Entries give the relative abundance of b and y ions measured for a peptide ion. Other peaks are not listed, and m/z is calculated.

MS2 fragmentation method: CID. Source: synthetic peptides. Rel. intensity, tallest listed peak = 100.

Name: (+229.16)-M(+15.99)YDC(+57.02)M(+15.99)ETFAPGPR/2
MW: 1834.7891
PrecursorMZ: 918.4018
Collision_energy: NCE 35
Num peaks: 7
426.246 33 y4
591.258 100 y10++
655.296 83 b3
745.399 50 y7
1181.508 100 y10
1410.558 33 b9
1459.598 17 y12

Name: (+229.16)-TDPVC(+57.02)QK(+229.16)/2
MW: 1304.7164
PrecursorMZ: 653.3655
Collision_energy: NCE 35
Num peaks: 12
331.218 6 b1
376.276 5 y1
446.245 82 b2
488.260 3 y6++
504.334 3 y2
642.366 4 b4
664.365 7 y3
763.433 1 y4
802.397 2 b5
860.486 100 y5
930.455 3 b6
975.513 5 y6

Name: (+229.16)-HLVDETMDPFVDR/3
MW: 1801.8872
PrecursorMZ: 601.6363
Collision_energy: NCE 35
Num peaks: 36
175.119 2 y1
240.660 1 b2++
290.146 8 y2
317.171 19 y5++
347.708 18 b4++
367.229 4 b1
374.685 7 y6++
389.214 6 y3
412.229 17 b5++
440.205 3 y7++
462.753 52 b6++
480.313 11 b2
490.729 11 y8++
528.273 12 b7++
536.283 10 y4
555.250 4 y9++
579.382 33 b3
585.787 100 b8++
612.764 1 y10++
633.336 77 y5
634.313 17 b9++
662.298 1 y11++
694.409 8 b4
707.847 5 b10++
718.840 4 y12++
748.362 57 y6
757.382 4 b11++
814.895 10 b12++
823.451 23 b5
879.403 25 y7
924.499 7 b6
980.451 7 y8
1055.539 3 b7
1109.493 3 y9
1170.566 7 b8
1224.520 5 y10

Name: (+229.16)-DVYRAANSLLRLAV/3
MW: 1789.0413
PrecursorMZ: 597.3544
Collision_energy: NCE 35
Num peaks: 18
345.197 58 b1
382.219 50 b4++
444.266 42 b2
453.256 8 b6++
458.309 17 y4
510.277 8 b7++
553.793 33 b8++
571.393 33 y5
607.329 33 b3
610.335 67 b9++
666.877 50 b10++
673.899 25 y12++
684.477 25 y6
723.433 100 y13++
771.509 42 y7
885.552 33 y8
956.589 17 y9
1027.626 33 y10

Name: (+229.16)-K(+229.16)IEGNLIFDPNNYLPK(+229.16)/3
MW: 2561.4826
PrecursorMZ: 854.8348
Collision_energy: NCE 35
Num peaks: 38
375.242 2 y4++
376.276 22 y1
473.328 33 y2
489.285 8 y6++
500.813 4 b5++
537.811 4 y7++
557.355 14 b6++
586.413 12 y3
587.428 6 b1
595.324 2 y8++
613.897 25 b7++
668.859 4 y9++
687.431 12 b8++
700.512 4 b2
725.401 2 y10++
744.945 100 b9++
749.476 10 y4
781.943 8 y11++
793.471 4 b10++
829.555 18 b3
838.964 10 y12++
863.519 2 y5
867.475 2 y13++
886.576 4 b4
907.514 10 b12++
931.996 2 y14++
977.562 2 y6
989.046 18 b13++
1000.619 4 b5
1045.588 29 b14++
1074.615 29 y7
1094.114 8 b15++
1113.703 4 b6
1189.641 4 y8
1226.787 6 b7
1336.710 6 y9
1373.856 4 b8
1488.883 8 b9

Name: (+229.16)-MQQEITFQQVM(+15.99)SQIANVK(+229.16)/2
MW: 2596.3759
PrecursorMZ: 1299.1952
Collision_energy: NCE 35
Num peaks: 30
376.276 17 y1
475.344 14 y2
489.269 8 b2
589.387 27 y3
617.328 14 b3
660.424 43 y4
746.370 49 b4
773.508 28 y5
819.448 3 y12++
859.455 65 b5
901.567 10 y6
960.502 33 b6
988.599 38 y7
1055.064 3 y16++
1107.571 41 b7
1135.634 20 y8
1234.703 24 y9
1235.629 100 b8
1362.761 12 y10
1363.688 37 b9
1462.756 27 b10
1490.820 12 y11
1609.792 17 b11
1637.888 14 y12
1696.824 7 b12
1738.936 21 y13
1824.882 5 b13
1852.020 4 y14
1937.966 16 b14
1981.063 3 y15

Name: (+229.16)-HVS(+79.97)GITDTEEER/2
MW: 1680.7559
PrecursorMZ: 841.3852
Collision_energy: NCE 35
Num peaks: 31
304.162 14 y2
367.229 25 b1
433.204 13 y3
440.188 2 y7++
452.728 1 b6++
466.298 24 b2
510.242 2 b7++
525.241 2 y9++
560.766 3 b8++
562.247 6 y4
608.740 4 y10++
625.287 7 b9++
633.296 3 b3
658.274 4 y11++
663.294 100 y5
689.808 4 b10++
690.317 6 b4
754.329 9 b11++
778.321 31 y6
803.401 35 b5
879.369 25 y7
904.449 2 b6
992.453 7 y8
1019.476 35 b7
1049.475 76 y9
1120.524 3 b8
1216.473 12 y10
1249.566 4 b9
1315.541 2 y11
1378.609 11 b10
1507.651 9 b11

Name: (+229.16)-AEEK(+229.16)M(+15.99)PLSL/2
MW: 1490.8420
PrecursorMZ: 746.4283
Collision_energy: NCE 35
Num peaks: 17
301.207 5 b1
429.271 8 y4
430.250 19 b2
458.779 21 b4++
531.807 7 y7++
532.297 38 b5++
559.292 21 b3
576.306 4 y5
580.823 4 b6++
637.365 98 b7++
680.881 100 b8++
916.550 10 b4
933.564 18 y6
1062.607 12 y7
1063.586 21 b5
1191.649 5 y8
1273.723 5 b7

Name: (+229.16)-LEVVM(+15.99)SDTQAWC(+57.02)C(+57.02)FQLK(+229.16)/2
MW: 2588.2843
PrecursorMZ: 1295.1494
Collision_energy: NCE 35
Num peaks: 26
376.276 30 y1
472.297 73 b2
489.360 45 y2
571.365 93 b3
617.418 32 y3
670.434 100 b4
671.336 52 y8++
764.487 27 y4
817.469 34 b5
886.919 7 y12++
904.501 12 b6
924.517 43 y5
1019.528 71 b7
1084.548 93 y6
1120.576 14 b8
1248.634 68 b9
1270.627 84 y7
1319.671 41 b10
1341.665 45 y8
1469.723 16 y9
1505.751 21 b11
1570.771 82 y10
1665.781 5 b12
1685.798 18 y11
1772.830 16 y12
1919.865 5 y13

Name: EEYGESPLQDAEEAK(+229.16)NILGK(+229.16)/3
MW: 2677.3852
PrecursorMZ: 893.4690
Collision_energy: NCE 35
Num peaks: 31
376.276 8 y1
422.156 1 b3
433.297 14 y2
546.381 30 y3
565.887 9 y6++
601.405 10 y7++
608.220 4 b5
659.465 8 y4
665.927 9 y8++
695.252 5 b6
730.448 6 y9++
765.966 16 y10++
773.508 10 y5
792.305 1 b7
823.480 24 y11++
905.389 2 b8
944.051 3 y13++
953.449 5 b15++
992.578 100 y14++
1010.471 4 b16++
1033.447 2 b9
1036.094 73 y15++
1067.013 16 b17++
1100.615 12 y16++
1123.555 8 b18++
1129.126 24 y17++
1148.474 2 b10
1152.066 3 b19++
1201.803 2 y7
1210.657 9 y18++
1219.511 1 b11